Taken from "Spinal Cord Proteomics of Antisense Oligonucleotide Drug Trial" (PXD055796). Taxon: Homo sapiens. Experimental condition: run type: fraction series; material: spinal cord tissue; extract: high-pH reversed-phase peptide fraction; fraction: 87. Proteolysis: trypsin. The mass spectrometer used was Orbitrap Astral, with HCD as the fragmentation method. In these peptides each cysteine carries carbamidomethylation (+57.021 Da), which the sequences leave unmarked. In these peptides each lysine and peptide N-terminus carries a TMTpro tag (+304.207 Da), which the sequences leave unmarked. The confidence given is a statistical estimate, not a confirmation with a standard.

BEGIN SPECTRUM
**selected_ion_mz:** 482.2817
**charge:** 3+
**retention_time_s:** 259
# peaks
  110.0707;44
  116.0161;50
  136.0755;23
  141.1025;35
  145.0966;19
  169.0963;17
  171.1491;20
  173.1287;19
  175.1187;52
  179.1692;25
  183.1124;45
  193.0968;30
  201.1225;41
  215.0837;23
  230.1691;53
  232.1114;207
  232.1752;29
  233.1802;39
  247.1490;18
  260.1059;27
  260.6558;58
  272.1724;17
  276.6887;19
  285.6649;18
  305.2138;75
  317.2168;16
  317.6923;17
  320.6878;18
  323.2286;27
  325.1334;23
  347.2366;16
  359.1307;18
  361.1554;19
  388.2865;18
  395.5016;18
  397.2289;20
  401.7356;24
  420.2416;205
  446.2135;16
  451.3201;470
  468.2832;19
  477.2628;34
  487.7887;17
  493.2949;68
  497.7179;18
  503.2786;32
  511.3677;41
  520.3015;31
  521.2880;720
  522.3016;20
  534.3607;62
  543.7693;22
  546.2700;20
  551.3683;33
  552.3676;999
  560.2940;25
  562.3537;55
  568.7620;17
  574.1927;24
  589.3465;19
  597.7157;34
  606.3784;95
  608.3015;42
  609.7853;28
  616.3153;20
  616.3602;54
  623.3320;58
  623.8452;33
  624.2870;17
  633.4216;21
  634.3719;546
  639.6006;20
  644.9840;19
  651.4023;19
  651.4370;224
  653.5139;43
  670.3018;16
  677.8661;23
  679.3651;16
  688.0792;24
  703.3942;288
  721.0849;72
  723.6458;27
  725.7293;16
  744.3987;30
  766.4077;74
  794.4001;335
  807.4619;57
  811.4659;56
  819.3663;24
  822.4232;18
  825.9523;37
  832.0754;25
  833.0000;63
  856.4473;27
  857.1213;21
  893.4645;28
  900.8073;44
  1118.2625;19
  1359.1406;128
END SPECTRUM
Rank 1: DTLCVTK (0.99)
Formula: C50[13C]14H111N11[15N]4O19S | Calculated monoisotopic mass: 1443.8252 Da | Intensity explained: 64% | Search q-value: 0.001 | Protein match: Anillin (ANLN, Q9NQW6) | Species: Homo sapiens
Peaks accounted for:
451.3201	y1
552.3676	y2
276.6887	y2++
651.4370	y3
811.4659	y4
420.2416	b1
521.2880	b2
634.3719	b3
794.4001	b4
893.4645	b5
534.3607	y2-H2O
633.4216	y3-H2O
317.2168	y3-H2O++
397.2289	y4-H2O++
503.2786	b2-H2O
616.3602	b3-H2O
493.2949	a2
606.3784	a3
766.4077	a4
173.1287	internal-VT-CO
183.1124	internal-VT-H2O
201.1225	internal-VT
232.1114	internal-CV-CO
260.1059	internal-CV
361.1554	internal-CVT
305.2138	cleaved tag